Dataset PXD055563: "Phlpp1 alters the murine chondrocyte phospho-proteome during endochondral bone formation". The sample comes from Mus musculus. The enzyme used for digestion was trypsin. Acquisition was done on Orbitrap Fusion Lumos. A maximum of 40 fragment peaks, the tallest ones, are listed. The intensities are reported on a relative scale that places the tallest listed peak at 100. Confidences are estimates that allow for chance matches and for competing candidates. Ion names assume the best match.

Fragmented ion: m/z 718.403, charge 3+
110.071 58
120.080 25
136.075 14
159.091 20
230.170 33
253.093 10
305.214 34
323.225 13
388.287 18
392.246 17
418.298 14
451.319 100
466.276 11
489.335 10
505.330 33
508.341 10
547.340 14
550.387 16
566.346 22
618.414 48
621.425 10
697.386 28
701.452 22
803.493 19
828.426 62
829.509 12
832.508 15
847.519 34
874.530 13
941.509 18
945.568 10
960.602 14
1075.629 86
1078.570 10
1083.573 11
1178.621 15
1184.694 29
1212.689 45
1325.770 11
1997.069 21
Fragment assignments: 451.32 y1 +K[TMTpro]; 566.35 y2 +D; 697.39 y3 +M; 828.43 y4 +M; 941.51 y5 +I; 1078.57 y6 +H; 392.25 b1 +[TMTpro]-S; 505.33 b2 +I; 618.41 b3 +L; 847.52 b5 +TQ; 960.60 b6 +I; 1075.63 b7 +D; 1212.69 b8 +H; 1325.77 b9 +I; 701.45 b4-H2O; 829.51 b5-H2O; 1184.69 a8; 253.09 internal DH; 110.07 immonium H; 305.21 whole tag
Likeliest peptide: [TMTpro]-SILTQIDHIMMDK[TMTpro]
Probability: 0.99
Cleavages seen: 11 of 12; Precursor neutral mass: 2152.187 Da